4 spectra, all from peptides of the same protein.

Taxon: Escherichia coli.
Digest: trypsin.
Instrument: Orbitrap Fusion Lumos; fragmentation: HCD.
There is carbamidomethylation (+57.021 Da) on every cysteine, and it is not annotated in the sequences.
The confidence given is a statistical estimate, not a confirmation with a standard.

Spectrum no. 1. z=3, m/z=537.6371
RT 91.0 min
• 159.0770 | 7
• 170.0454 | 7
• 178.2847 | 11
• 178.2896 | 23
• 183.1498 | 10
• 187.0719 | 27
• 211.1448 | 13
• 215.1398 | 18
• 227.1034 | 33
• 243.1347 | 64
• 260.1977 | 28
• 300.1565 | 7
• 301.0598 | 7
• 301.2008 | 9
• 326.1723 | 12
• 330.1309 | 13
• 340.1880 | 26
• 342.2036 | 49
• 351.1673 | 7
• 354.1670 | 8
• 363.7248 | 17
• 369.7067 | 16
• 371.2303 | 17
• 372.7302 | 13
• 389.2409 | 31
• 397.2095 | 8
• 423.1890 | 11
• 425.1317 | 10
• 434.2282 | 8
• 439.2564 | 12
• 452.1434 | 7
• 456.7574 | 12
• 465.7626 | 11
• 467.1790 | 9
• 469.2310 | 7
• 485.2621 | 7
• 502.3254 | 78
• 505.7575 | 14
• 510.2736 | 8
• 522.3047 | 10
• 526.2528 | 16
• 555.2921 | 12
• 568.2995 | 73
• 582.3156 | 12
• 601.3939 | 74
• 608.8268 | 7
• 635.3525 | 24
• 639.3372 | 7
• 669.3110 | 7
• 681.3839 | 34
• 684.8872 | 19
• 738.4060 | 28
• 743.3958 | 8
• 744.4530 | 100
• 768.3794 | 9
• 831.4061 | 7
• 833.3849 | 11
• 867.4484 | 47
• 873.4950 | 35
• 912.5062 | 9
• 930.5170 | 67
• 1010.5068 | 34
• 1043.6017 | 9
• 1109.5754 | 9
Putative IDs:
* IEVPEIGEE(me)VIEIK, probability 0.90
Annotation:
• 159.0770 | 7 = int(GE-CO)
• 170.0454 | 7 = ?
• 178.2847 | 11 = ?
• 178.2896 | 23 = ?
• 183.1498 | 10 = ?
• 187.0719 | 27 = int(GE)
• 211.1448 | 13 = ?
• 215.1398 | 18 = a2
• 227.1034 | 33 = int(PE)
• 243.1347 | 64 = b2
• 260.1977 | 28 = y2
• 300.1565 | 7 = int(EIG)
• 301.0598 | 7 = ?
• 301.2008 | 9 = y5++
• 326.1723 | 12 = int(EVP)
• 330.1309 | 13 = int(GEE(me))
• 340.1880 | 26 = int(PEI)
• 342.2036 | 49 = b3
• 351.1673 | 7 = ?
• 354.1670 | 8 = ?
• 363.7248 | 17 = y6-H2O++
• 369.7067 | 16 = ?
• 371.2303 | 17 = y3-H2O
• 372.7302 | 13 = y6++
• 389.2409 | 31 = y3
• 397.2095 | 8 = int(PEIG)
• 423.1890 | 11 = ?
• 425.1317 | 10 = ?
• 434.2282 | 8 = ?
• 439.2564 | 12 = b4
• 452.1434 | 7 = ?
• 456.7574 | 12 = y8-H2O++
• 465.7626 | 11 = y8++
• 467.1790 | 9 = ?
• 469.2310 | 7 = ?
• 485.2621 | 7 = int(EE(me)VI)
• 502.3254 | 78 = y4
• 505.7575 | 14 = ?
• 510.2736 | 8 = ?
• 522.3047 | 10 = y9++
• 526.2528 | 16 = int(PEIGE)
• 555.2921 | 12 = ?
• 568.2995 | 73 = b5
• 582.3156 | 12 = ?
• 601.3939 | 74 = y5
• 608.8268 | 7 = ?
• 635.3525 | 24 = y11++
• 639.3372 | 7 = ?
• 669.3110 | 7 = int(PEIGEE(me))
• 681.3839 | 34 = b6
• 684.8872 | 19 = y12++
• 738.4060 | 28 = b7
• 743.3958 | 8 = ?
• 744.4530 | 100 = y6
• 768.3794 | 9 = ?
• 831.4061 | 7 = ?
• 833.3849 | 11 = ?
• 867.4484 | 47 = b8
• 873.4950 | 35 = y7
• 912.5062 | 9 = y8-H2O
• 930.5170 | 67 = y8
• 1010.5068 | 34 = b9
• 1043.6017 | 9 = y9
• 1109.5754 | 9 = b10

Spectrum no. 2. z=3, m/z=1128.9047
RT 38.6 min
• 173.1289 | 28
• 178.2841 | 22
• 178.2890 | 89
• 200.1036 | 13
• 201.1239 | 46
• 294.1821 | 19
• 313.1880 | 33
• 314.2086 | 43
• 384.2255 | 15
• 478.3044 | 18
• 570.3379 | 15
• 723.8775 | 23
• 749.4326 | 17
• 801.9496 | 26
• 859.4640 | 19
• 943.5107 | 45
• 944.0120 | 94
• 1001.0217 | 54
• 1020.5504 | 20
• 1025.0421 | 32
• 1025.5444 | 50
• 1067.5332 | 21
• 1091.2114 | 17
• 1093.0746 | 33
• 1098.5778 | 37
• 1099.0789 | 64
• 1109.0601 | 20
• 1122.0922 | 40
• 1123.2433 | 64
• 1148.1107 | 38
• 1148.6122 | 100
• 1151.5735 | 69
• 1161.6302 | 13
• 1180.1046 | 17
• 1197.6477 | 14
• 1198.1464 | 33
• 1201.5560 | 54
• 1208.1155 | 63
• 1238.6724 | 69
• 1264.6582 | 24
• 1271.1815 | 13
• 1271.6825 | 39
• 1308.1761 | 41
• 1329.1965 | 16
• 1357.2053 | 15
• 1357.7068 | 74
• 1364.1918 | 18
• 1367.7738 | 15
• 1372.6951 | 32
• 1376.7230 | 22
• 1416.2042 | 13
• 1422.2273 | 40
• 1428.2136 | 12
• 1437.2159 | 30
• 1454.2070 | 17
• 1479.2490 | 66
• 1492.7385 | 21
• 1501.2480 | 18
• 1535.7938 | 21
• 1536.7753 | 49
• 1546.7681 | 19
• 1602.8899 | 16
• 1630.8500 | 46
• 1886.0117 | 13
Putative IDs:
* IAQAQEESLGDNKPADDLLNLEGVDRDLAFK, probability 0.99
Annotation:
• 173.1289 | 28 = ?
• 178.2841 | 22 = ?
• 178.2890 | 89 = ?
• 200.1036 | 13 = ?
• 201.1239 | 46 = ?
• 294.1821 | 19 = y2
• 313.1880 | 33 = b3
• 314.2086 | 43 = ?
• 384.2255 | 15 = b4
• 478.3044 | 18 = y4
• 570.3379 | 15 = ?
• 723.8775 | 23 = ?
• 749.4326 | 17 = y6
• 801.9496 | 26 = y14++
• 859.4640 | 19 = y15++
• 943.5107 | 45 = ?
• 944.0120 | 94 = ?
• 1001.0217 | 54 = y18++
• 1020.5504 | 20 = y9
• 1025.0421 | 32 = ?
• 1025.5444 | 50 = ?
• 1067.5332 | 21 = y29+++
• 1091.2114 | 17 = y30+++
• 1093.0746 | 33 = ?
• 1098.5778 | 37 = ?
• 1099.0789 | 64 = ?
• 1109.0601 | 20 = ?
• 1122.0922 | 40 = y20++
• 1123.2433 | 64 = ?
• 1148.1107 | 38 = ?
• 1148.6122 | 100 = ?
• 1151.5735 | 69 = ?
• 1161.6302 | 13 = ?
• 1180.1046 | 17 = ?
• 1197.6477 | 14 = ?
• 1198.1464 | 33 = ?
• 1201.5560 | 54 = ?
• 1208.1155 | 63 = y22++
• 1238.6724 | 69 = ?
• 1264.6582 | 24 = y23++
• 1271.1815 | 13 = ?
• 1271.6825 | 39 = ?
• 1308.1761 | 41 = y24++
• 1329.1965 | 16 = ?
• 1357.2053 | 15 = ?
• 1357.7068 | 74 = ?
• 1364.1918 | 18 = y25-NH3++
• 1367.7738 | 15 = ?
• 1372.6951 | 32 = y25++
• 1376.7230 | 22 = y12
• 1416.2042 | 13 = ?
• 1422.2273 | 40 = ?
• 1428.2136 | 12 = y26-H2O++
• 1437.2159 | 30 = y26++
• 1454.2070 | 17 = b27++
• 1479.2490 | 66 = ?
• 1492.7385 | 21 = y27-NH3++
• 1501.2480 | 18 = y27++
• 1535.7938 | 21 = ?
• 1536.7753 | 49 = y28++
• 1546.7681 | 19 = ?
• 1602.8899 | 16 = y14
• 1630.8500 | 46 = ?
• 1886.0117 | 13 = ?

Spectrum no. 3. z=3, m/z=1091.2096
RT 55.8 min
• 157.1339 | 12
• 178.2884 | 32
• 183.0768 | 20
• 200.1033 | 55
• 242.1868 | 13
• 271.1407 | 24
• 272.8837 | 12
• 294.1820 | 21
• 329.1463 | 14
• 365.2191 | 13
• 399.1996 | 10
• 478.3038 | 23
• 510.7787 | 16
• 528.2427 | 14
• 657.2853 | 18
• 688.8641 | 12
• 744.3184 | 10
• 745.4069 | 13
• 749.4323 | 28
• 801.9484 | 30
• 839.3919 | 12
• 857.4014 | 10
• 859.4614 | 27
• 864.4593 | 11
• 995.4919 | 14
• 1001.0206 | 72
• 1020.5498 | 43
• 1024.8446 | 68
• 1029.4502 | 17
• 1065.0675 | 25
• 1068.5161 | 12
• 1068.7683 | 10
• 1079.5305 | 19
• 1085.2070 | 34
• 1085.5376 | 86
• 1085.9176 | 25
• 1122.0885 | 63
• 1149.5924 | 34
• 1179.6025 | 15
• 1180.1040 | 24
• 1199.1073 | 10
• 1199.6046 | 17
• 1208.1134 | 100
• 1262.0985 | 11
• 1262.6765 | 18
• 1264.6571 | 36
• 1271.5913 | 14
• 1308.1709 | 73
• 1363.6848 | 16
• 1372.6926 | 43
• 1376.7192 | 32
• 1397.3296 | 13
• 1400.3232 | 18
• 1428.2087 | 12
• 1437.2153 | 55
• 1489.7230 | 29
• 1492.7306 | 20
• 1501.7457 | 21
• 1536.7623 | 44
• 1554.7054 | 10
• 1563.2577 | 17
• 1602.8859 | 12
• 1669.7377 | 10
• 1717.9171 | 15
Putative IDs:
* AQAQEESLGDNKPADDLLNLEGVDRDLAFK, probability 0.99
Annotation:
• 157.1339 | 12 = ?
• 178.2884 | 32 = ?
• 183.0768 | 20 = b2-NH3
• 200.1033 | 55 = b2
• 242.1868 | 13 = ?
• 271.1407 | 24 = b3
• 272.8837 | 12 = ?
• 294.1820 | 21 = y2
• 329.1463 | 14 = int(AQE)
• 365.2191 | 13 = y3
• 399.1996 | 10 = b4
• 478.3038 | 23 = y4
• 510.7787 | 16 = y9++
• 528.2427 | 14 = b5
• 657.2853 | 18 = b6
• 688.8641 | 12 = y12++
• 744.3184 | 10 = b7
• 745.4069 | 13 = y13++
• 749.4323 | 28 = y6
• 801.9484 | 30 = y14++
• 839.3919 | 12 = b8-H2O
• 857.4014 | 10 = b8
• 859.4614 | 27 = y15++
• 864.4593 | 11 = y7
• 995.4919 | 14 = ?
• 1001.0206 | 72 = y18++
• 1020.5498 | 43 = y9
• 1024.8446 | 68 = y28+++
• 1029.4502 | 17 = b10
• 1065.0675 | 25 = y19++
• 1068.5161 | 12 = ?
• 1068.7683 | 10 = ?
• 1079.5305 | 19 = ?
• 1085.2070 | 34 = prec-H2O+++
• 1085.5376 | 86 = prec-NH3+++
• 1085.9176 | 25 = ?
• 1122.0885 | 63 = y20++
• 1149.5924 | 34 = y10
• 1179.6025 | 15 = y21++
• 1180.1040 | 24 = y21++ M+1
• 1199.1073 | 10 = y22-H2O++
• 1199.6046 | 17 = y22-NH3++
• 1208.1134 | 100 = y22++
• 1262.0985 | 11 = b24++
• 1262.6765 | 18 = y11
• 1264.6571 | 36 = y23++
• 1271.5913 | 14 = b12
• 1308.1709 | 73 = y24++
• 1363.6848 | 16 = y25-H2O++
• 1372.6926 | 43 = y25++
• 1376.7192 | 32 = y12
• 1397.3296 | 13 = ?
• 1400.3232 | 18 = ?
• 1428.2087 | 12 = y26-H2O++
• 1437.2153 | 55 = y26++
• 1489.7230 | 29 = b28++
• 1492.7306 | 20 = y27-NH3++
• 1501.7457 | 21 = ?
• 1536.7623 | 44 = y28++
• 1554.7054 | 10 = b15
• 1563.2577 | 17 = b29++
• 1602.8859 | 12 = y14
• 1669.7377 | 10 = b16
• 1717.9171 | 15 = y15

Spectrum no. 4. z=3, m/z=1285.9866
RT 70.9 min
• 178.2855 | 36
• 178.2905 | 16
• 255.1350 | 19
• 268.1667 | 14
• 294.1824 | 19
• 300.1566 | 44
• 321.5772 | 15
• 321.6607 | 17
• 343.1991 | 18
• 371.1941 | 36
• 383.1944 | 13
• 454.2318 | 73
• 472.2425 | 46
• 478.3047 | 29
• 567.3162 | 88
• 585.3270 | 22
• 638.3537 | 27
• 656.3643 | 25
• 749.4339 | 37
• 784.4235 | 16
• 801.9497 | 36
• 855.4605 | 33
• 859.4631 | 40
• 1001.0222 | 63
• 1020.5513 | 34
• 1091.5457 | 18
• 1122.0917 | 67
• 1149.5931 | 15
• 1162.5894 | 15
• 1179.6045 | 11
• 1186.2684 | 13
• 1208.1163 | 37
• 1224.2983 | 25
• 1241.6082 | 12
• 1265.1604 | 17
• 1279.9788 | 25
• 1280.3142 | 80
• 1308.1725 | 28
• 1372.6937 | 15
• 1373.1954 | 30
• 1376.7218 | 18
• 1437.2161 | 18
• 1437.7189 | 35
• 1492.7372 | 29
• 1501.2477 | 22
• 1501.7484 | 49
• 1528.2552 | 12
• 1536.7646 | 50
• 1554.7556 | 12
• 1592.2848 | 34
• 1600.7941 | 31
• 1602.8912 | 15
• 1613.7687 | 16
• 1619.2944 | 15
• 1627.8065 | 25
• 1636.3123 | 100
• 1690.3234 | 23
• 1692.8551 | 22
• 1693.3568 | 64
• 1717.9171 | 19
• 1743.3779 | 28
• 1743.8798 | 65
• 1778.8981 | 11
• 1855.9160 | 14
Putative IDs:
* N(deam)ALATIAQAQEESLGDNKPADDLLNLEGVDRDLAFK, probability 0.98
Annotation:
• 178.2855 | 36 = ?
• 178.2905 | 16 = ?
• 255.1350 | 19 = ?
• 268.1667 | 14 = ?
• 294.1824 | 19 = y2
• 300.1566 | 44 = b3
• 321.5772 | 15 = ?
• 321.6607 | 17 = ?
• 343.1991 | 18 = a4
• 371.1941 | 36 = b4
• 383.1944 | 13 = ?
• 454.2318 | 73 = b5-H2O
• 472.2425 | 46 = b5
• 478.3047 | 29 = y4
• 567.3162 | 88 = b6-H2O
• 585.3270 | 22 = b6
• 638.3537 | 27 = b7-H2O
• 656.3643 | 25 = b7
• 749.4339 | 37 = y6
• 784.4235 | 16 = b8
• 801.9497 | 36 = y14++
• 855.4605 | 33 = b9
• 859.4631 | 40 = y15++
• 1001.0222 | 63 = y18++
• 1020.5513 | 34 = y9
• 1091.5457 | 18 = ?
• 1122.0917 | 67 = y20++
• 1149.5931 | 15 = y10
• 1162.5894 | 15 = ?
• 1179.6045 | 11 = y21++
• 1186.2684 | 13 = y33+++
• 1208.1163 | 37 = y22++
• 1224.2983 | 25 = ?
• 1241.6082 | 12 = b12
• 1265.1604 | 17 = ?
• 1279.9788 | 25 = prec-H2O+++
• 1280.3142 | 80 = prec-NH3+++
• 1308.1725 | 28 = y24++
• 1372.6937 | 15 = y25++
• 1373.1954 | 30 = y25++ M+1
• 1376.7218 | 18 = y12
• 1437.2161 | 18 = y26++
• 1437.7189 | 35 = y26++ M+1
• 1492.7372 | 29 = y27-NH3++
• 1501.2477 | 22 = y27++
• 1501.7484 | 49 = y27++ M+1
• 1528.2552 | 12 = y28-NH3++
• 1536.7646 | 50 = y28++
• 1554.7556 | 12 = ?
• 1592.2848 | 34 = y29-NH3++
• 1600.7941 | 31 = y29++
• 1602.8912 | 15 = y14
• 1613.7687 | 16 = b16
• 1619.2944 | 15 = ?
• 1627.8065 | 25 = y30-NH3++
• 1636.3123 | 100 = y30++
• 1690.3234 | 23 = ?
• 1692.8551 | 22 = y31++
• 1693.3568 | 64 = y31++ M+1
• 1717.9171 | 19 = y15
• 1743.3779 | 28 = y32++
• 1743.8798 | 65 = y32++ M+1
• 1778.8981 | 11 = y33++
• 1855.9160 | 14 = b18

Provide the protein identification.
Transcription termination/antitermination protein NusA (nusA, P0AFF8).

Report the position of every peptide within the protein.
IEVPEIGEEVIEIK (211-224), NALATIAQAQEESLGDNKPADDLLNLEGVDRDLAFK (412-447), IAQAQEESLGDNKPADDLLNLEGVDRDLAFK (417-447), AQAQEESLGDNKPADDLLNLEGVDRDLAFK (418-447).

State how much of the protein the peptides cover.
The sequence coverage is 50 of 495 residues, equal to 10%.